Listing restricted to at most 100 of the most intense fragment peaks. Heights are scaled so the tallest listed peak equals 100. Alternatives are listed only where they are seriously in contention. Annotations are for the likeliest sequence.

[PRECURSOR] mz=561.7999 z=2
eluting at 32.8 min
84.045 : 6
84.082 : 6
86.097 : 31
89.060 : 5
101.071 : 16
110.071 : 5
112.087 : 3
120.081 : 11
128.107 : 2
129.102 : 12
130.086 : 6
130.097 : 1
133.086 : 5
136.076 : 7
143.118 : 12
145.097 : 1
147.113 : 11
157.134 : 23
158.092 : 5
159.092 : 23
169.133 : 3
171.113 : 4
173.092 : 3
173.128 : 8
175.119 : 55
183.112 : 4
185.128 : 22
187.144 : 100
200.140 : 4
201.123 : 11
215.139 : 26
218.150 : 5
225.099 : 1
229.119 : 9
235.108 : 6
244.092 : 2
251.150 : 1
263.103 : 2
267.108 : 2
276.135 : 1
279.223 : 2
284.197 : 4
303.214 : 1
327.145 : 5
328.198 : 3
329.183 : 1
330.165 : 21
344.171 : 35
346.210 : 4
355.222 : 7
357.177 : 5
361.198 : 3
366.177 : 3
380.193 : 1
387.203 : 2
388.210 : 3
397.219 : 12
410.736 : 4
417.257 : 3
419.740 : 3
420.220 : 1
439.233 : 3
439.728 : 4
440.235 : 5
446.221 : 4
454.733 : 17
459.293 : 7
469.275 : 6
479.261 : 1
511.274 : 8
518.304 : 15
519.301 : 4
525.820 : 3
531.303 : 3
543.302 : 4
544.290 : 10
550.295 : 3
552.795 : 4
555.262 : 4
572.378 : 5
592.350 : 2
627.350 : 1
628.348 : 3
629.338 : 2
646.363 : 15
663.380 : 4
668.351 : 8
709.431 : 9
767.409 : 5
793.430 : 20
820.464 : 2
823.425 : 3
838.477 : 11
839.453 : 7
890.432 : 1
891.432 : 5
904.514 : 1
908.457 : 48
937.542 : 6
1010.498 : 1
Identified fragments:
175.12 → y1 +R
303.21 → y2 +K
417.26 → y3 +N
518.30 → y4 +T
646.36 → y5 +Q
793.43 → y6 +F
397.22 → y6++
908.46 → y7 +D
454.73 → y7++
511.27 → y8++ +L
215.14 → b2 +TL
330.17 → b3 +D
158.09 → y1-NH3
628.35 → y5-H2O
629.34 → y5-NH3
388.21 → y6-H2O++
891.43 → y7-NH3
446.22 → y7-NH3++
187.14 → a2
552.80 → precursor-H2O++
201.12 → internal-LD-CO
229.12 → internal-LD
235.11 → internal-DF-CO
263.10 → internal-DF
276.14 → internal-FQ
84.05 → Q-NH3 immonium
84.08 → K-NH3 immonium
86.10 → L/I immonium
101.07 → Q immonium
112.09 → R-NH3 immonium
120.08 → F immonium
Matches:
1. TLDFQTNKR 99%
PTMs: none
Chemical formula: C48H79N15O16
Intensity explained: 55%
Cleavage: one end was not made by the enzyme

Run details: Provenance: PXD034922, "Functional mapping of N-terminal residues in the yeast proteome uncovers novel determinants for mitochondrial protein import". Sample: Saccharomyces cerevisiae. Conditions of this sample: strain: BY4741; material: cells; genotype: ARD1-protein A tagged; treatment: bait Ard1p (NatA); extract: IgG affinity purification of translating ribosomes (sel-TRAP). Proteins were subjected to digestion with trypsin. Recorded with HCD fragmentation (instrument: Q Exactive).